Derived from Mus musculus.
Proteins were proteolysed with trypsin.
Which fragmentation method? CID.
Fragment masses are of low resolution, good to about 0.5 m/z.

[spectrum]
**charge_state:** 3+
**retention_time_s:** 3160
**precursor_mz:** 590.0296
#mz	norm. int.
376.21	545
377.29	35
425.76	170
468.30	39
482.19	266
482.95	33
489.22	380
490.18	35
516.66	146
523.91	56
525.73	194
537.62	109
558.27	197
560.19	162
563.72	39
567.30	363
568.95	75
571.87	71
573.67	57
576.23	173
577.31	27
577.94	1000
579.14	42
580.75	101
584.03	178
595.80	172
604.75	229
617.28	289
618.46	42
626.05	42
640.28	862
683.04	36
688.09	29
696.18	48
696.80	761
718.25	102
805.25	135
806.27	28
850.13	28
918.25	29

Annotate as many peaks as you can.
376.21 y1, 377.29 y1 iso1, 425.76 b5^2, 482.19 b6^2, 489.22 y2, 490.18 y2 iso1, 516.66 b7-H2O^2, 523.91 y8^2, 525.73 b7^2, 560.19 y3, 567.30 b8-H2O^2, 576.23 b8^2, 580.75 y9^2, 584.03 parent-H2O^3, 595.80 b9-H2O^2, 604.75 b9^2, 617.28 y4, 618.46 y4 iso1, 640.28 b10^2, 696.80 b11^2, 718.25 y5, 805.25 y6, 806.27 y6 iso1, 918.25 y7

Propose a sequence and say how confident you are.
- (+229.16)-LHEIQISTGAIK(+229.16): 0.99